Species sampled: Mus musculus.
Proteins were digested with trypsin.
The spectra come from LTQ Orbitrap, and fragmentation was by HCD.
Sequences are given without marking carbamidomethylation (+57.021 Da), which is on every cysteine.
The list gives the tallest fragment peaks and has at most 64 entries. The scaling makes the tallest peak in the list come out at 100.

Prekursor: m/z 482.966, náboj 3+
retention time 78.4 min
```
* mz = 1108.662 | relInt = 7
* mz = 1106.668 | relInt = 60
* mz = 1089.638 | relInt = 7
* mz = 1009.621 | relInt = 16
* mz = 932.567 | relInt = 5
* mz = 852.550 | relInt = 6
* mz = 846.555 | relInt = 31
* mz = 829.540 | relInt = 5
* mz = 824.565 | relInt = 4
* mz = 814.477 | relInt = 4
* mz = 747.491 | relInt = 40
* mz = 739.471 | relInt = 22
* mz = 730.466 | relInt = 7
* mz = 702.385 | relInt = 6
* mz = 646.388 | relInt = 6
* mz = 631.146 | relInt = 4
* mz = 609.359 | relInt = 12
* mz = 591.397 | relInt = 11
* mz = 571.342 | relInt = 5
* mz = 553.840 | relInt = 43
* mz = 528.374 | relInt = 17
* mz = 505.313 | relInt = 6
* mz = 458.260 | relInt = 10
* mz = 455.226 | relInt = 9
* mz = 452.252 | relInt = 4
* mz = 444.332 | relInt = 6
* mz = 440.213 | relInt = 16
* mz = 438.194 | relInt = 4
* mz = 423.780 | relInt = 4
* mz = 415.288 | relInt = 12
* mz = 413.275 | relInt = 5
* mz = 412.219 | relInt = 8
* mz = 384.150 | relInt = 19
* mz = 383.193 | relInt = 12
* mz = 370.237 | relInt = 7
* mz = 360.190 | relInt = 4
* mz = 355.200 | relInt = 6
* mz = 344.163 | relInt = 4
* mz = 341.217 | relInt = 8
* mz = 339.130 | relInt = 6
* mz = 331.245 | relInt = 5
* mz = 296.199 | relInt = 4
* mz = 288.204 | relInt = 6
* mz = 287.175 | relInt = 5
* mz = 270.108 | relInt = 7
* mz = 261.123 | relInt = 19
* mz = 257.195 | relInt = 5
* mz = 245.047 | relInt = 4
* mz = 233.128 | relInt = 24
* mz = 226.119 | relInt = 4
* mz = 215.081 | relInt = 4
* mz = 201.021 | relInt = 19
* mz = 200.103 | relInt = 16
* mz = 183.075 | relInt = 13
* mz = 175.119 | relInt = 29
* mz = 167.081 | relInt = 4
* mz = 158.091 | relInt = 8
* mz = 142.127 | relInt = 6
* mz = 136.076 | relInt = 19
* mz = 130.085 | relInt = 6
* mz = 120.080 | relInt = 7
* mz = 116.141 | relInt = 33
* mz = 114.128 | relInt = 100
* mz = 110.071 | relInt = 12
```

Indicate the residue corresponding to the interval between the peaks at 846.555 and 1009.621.
Difference 163.066, in line with tyrosine (Y) (residue mass 163.063).

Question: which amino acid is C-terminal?
Arginine, written R.

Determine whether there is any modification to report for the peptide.
Yes, list dimethylation on the N-terminus and dimethylation on K11.

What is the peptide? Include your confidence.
{"[Dimethyl]-LAQPYVGVFLK[Dimethyl]R": 0.90}

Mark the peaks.
175.119,y1
331.245,y2
444.332,y3
591.397,y4
296.199,y4 2+
747.491,y6
846.555,y7
423.780,y7 2+
1009.621,y8
505.313,y8 2+
1106.668,y9
553.840,y9 2+
341.217,b3
158.091,y1-NH3
730.466,y6-NH3
829.540,y7-NH3
1089.638,y9-NH3
609.359,y10-NH3 2+
114.128,a1
200.103,int. AQ
226.119,int. QP
233.128,int. PY-CO
261.123,int. PY
360.190,int. PYV
120.080,imm F
136.076,imm Y

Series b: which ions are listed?
b3.

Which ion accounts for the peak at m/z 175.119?
That's y1 at m/z 175.119, in other words the last residue (R), charge 1+.

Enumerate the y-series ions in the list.
y1, y2, y3, y4, y6, y7, y8 and y9.